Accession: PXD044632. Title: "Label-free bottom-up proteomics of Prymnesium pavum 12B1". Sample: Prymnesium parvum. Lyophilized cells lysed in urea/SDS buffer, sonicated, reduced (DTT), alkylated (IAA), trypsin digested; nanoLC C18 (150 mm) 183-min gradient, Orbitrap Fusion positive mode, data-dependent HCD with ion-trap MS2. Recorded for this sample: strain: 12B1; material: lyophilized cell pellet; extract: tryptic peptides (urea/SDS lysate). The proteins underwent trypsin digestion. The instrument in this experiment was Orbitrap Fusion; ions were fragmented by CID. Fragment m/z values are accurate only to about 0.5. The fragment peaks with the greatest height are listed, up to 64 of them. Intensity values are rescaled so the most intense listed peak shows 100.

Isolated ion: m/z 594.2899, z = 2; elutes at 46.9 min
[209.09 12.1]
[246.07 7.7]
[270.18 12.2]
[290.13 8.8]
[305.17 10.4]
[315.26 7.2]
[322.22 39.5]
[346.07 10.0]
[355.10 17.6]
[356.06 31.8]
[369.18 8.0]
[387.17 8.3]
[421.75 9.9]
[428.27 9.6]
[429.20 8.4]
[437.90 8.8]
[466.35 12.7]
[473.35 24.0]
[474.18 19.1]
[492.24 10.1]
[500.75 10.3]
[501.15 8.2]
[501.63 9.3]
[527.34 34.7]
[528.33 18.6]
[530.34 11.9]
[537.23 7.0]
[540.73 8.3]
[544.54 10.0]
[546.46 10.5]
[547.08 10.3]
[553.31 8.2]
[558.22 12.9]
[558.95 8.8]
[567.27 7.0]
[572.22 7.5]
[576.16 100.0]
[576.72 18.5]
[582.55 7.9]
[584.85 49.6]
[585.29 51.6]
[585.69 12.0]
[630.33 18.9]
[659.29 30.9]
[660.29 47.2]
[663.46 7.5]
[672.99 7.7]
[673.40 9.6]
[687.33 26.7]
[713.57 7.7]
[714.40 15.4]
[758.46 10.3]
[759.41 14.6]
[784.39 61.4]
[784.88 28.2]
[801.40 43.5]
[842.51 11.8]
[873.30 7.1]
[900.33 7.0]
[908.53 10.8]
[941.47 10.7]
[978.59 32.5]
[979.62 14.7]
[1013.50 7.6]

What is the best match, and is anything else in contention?
* VSTVNGPGWDR: 99%

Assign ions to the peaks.
290.13 → y2
630.33 → y5
687.33 → y6
801.40 → y7
900.33 → y8
387.17 → b4
558.22 → b6
1013.50 → b10
270.18 → b3-H2O
369.18 → b4-H2O
585.29 → parent-H2O^2

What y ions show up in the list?
y2, y5, y6, y7 and y8.